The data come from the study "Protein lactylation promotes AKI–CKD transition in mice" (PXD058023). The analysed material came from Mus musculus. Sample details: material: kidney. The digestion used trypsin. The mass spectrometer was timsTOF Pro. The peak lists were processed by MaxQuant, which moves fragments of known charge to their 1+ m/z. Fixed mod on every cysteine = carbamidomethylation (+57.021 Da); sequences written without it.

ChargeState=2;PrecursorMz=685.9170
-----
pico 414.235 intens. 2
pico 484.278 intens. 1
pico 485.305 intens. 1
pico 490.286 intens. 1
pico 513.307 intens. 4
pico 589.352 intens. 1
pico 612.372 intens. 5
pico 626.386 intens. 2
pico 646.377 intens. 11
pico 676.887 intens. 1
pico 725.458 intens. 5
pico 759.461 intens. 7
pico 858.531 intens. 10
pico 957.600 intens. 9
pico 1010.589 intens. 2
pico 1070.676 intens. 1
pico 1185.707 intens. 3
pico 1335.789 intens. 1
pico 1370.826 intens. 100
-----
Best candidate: GKDIVVLGVEK(+86.04)K
Posterior probability: 90%
Modified residues: hydroxyisobutyrylation on K11
Molecular formula: C62H111N15O19
Precursor error: +1.0 ppm
Explained intensity: 97%
Bond coverage: 9 of 11
From protein: Proteasome subunit alpha type-7 (Psma7, Q9Z2U0)
Protein positions: 37-48
Species: Mus musculus
Observed mass: 1369.819 Da
Residues the ladder does not order: G1-K2, K11-K12
Assignments: y3 at 490.286, y4 at 589.352, y5 at 646.377, y6 at 759.461, y7 at 858.531, y8 at 957.600, y9 at 1070.676, y10 at 1185.707, b4 at 414.235, b5 at 513.307, b6 at 612.372, b7 at 725.458, b10 at 1010.589, a5 at 485.305, prec at 1370.826